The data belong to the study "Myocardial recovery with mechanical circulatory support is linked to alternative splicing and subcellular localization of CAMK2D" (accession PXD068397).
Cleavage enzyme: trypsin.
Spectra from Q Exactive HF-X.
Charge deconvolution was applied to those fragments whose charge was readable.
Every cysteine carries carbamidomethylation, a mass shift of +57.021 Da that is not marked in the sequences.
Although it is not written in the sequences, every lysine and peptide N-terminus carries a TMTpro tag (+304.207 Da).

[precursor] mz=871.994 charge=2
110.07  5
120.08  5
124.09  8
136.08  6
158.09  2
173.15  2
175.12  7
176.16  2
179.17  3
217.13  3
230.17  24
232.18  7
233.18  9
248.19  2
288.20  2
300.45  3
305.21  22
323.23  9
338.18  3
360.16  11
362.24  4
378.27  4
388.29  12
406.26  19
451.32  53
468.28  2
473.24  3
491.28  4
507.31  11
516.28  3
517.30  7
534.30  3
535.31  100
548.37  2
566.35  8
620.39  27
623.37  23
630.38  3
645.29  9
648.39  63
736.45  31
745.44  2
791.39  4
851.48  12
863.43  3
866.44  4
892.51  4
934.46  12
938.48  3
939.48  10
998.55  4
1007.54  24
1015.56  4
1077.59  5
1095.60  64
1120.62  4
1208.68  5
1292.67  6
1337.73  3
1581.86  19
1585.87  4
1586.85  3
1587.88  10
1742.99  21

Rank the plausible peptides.
TEIPFDLGN[+0.9840]K
Probability: 99%

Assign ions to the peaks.
535.31 b2+
1095.60 y7+
648.39 b3+
451.32 y1+
736.45 y4+
620.39 a3+
1007.54 b6+
623.37 y3+
305.21 cleaved tag
1742.99 p+
406.26 b1+
851.48 y5+
507.31 a2+
360.16 internal PFD
645.29 internal PFDLGN[+0.9840]
566.35 y2+
517.30 b2-H2O+
1292.67 b9+
1208.68 y8+
120.08 immonium F
1077.59 y7-H2O+
998.55 y6+
892.51 b5+
378.27 a1+
1120.62 b7+
473.24 internal IPFD
1337.73 y9+
630.38 b3-H2O+
745.44 b4+

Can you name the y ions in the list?
y1, y2, y3, y4, y5, y6, y7, y8 and y9.

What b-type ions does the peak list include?
b1, b2, b3, b4, b5, b6, b7 and b9.